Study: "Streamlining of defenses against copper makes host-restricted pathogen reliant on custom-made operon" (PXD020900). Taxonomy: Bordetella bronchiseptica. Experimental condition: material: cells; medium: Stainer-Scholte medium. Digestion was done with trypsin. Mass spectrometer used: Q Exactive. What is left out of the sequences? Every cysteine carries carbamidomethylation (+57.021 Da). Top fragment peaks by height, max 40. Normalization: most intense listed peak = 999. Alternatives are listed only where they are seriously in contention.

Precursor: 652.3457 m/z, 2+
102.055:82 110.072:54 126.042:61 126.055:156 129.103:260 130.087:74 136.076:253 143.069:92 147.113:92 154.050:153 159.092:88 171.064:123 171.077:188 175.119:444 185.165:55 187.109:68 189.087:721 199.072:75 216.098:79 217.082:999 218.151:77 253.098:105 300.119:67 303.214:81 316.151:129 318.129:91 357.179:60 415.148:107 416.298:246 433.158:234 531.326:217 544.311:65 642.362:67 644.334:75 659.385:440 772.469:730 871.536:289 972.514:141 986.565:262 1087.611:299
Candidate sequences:
1) SETDVLQDLKR | 99%
Modified residues: none | Elemental formula: C54H94N16O21 | Theoretical neutral mass: 1302.6779 Da | Share of listed intensity explained: 72% | Bond coverage: 9 of 10 | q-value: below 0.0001 | Source protein: Glycine dehydrogenase (decarboxylating) (gcvP, Q7WP29) | Order taken from the database: S1-E2
Labelled peaks: imm(E) = 102.055, y1 = 175.119, a2 = 189.087, b2-H2O = 199.072, b2 = 217.082, b3-H2O = 300.119, y2 = 303.214, internal-TDV = 316.151, b3 = 318.129, internal-LQD = 357.179, b4-H2O = 415.148, y3 = 416.298, b4 = 433.158, y4 = 531.326, y9^2+ = 544.311, y5-NH3 = 642.362, y5 = 659.385, y6 = 772.469, y7 = 871.536, y8 = 986.565, y9 = 1087.611